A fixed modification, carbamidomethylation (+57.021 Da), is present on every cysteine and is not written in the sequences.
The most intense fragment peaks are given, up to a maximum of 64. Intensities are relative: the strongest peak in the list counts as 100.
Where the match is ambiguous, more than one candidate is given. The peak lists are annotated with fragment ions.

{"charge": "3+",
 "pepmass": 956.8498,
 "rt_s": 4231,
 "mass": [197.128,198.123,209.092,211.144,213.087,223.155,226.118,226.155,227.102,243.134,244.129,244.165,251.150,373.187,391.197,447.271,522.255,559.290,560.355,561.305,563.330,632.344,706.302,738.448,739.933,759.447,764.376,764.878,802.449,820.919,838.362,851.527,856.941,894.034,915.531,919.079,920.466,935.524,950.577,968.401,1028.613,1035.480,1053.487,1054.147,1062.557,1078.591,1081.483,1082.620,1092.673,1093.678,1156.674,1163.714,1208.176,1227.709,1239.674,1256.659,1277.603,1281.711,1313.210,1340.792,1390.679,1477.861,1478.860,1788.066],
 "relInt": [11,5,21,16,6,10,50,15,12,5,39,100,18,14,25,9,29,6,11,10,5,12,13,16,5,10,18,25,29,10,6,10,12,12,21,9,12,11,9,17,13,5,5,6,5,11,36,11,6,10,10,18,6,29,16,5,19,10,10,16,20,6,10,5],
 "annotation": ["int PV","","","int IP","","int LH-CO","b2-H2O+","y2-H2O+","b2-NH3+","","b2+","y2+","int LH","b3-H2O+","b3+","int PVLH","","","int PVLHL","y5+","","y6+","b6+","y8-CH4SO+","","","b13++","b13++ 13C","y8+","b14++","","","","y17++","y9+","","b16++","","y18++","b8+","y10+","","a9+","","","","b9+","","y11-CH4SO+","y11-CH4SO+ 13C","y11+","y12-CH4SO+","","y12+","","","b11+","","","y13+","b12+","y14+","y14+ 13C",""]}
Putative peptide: DKFGEEFDIPVLHLAQLLGLAM[Oxidation]GLPK isolated at M+1 0.90
PTMs: oxidation on M22
Molecular formula: C133H211N31O37S
Theoretical neutral mass: 2866.5303 Da
Explained intensity: 76%
Protein match: H(2):CoB-CoM heterodisulfide,ferredoxin reductase subunit B (hdrB, O27907)
Residues: 247-272

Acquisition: Recorded for this sample: organism: SEM1b microbial consortium (Ruminiclostridium thermocellum, Coprothermobacter proteolyticus, Methanothermobacter thermautotrophicus and others); material: cells from culture; medium: spruce cellulose medium; time: 13 h. Proteolysis: trypsin. How were the spectra acquired? On Q Exactive, using HCD.